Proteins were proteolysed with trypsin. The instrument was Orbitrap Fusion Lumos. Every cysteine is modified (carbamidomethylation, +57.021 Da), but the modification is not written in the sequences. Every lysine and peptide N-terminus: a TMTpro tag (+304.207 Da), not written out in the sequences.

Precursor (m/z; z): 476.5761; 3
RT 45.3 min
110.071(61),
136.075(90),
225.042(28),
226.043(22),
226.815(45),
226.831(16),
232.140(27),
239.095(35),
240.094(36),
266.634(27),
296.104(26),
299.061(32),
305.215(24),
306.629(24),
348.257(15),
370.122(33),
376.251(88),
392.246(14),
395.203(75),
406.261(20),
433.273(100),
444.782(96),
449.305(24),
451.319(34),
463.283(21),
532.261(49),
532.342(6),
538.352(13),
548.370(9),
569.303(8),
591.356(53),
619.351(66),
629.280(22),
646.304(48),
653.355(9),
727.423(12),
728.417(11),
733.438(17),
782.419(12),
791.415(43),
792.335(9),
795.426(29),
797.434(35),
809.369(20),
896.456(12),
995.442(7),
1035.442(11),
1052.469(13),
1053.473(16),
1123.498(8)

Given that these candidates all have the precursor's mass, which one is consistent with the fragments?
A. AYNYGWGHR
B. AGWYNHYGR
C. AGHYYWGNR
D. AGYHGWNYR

B, that is, AGWYNHYGR.

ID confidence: high, 99%
Explained peaks: H immonium (110.07); Y immonium (136.08); y2 (232.14); y4^2+ (266.63); intact tag (305.22); a1 (348.26); b1 (376.25); y3 (395.20); b2 (433.27); y4 (532.26); a3 (591.36); b3 (619.35); y5-17 (629.28); y5 (646.30); b4 (782.42); y6-17 (792.34); y6 (809.37); b5 (896.46); y7 (995.44); y8-17 (1035.44); y8 (1052.47); y8 isotope (1053.47)